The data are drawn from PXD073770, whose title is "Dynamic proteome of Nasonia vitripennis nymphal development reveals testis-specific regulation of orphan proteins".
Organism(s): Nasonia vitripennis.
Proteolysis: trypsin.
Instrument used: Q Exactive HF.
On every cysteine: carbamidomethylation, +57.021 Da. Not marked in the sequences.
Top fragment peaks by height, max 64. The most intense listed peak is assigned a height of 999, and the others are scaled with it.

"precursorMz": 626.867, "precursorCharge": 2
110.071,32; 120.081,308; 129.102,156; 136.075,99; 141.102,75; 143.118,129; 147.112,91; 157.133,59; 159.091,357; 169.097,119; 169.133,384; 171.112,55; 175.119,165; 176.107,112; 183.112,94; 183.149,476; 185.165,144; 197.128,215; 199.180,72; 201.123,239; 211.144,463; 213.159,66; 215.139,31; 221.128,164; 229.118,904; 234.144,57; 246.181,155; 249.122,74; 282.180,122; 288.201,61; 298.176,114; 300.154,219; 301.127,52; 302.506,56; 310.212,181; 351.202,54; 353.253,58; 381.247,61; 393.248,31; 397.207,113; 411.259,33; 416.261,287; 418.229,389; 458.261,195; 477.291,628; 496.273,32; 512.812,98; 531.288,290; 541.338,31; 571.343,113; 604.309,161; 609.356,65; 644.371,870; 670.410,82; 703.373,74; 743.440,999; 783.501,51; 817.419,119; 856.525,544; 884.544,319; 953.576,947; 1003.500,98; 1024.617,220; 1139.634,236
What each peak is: internal AP-CO = 141.102, internal AP = 169.097, y(1) = 175.119, internal PL-CO = 183.149, internal LV-CO = 185.165, a(2) = 201.123, internal PL = 211.144, internal LV = 213.159, b(2) = 229.118, internal APL = 282.180, y(2) = 288.201, b(3) = 300.154, internal PLV = 310.212, internal APLV = 381.247, b(4) = 397.207, y(3) = 416.261, y(8)++ = 477.291, y(9)++ = 512.812, y(4) = 531.288, b(6) = 609.356, y(5) = 644.371, y(6) = 743.440, y(7) = 856.525, y(8) = 953.576, y(9) = 1024.617, y(10) = 1139.634
Call: IDAPLVLDQLR 0.99
Calculated mass: 1251.7187 Da | Matched intensity: 65% | Neutral mass: 1251.719 Da | Order not fixed by the main ion series: none
Likely co-fragmented peptide: FTWNVWPSSK (2+), giving y(1) = 147.112, y(2) = 234.144, b(2) = 249.122, y(4) = 418.229, y(5) = 604.309, y(6) = 703.373, y(7) = 817.419, y(8) = 1003.500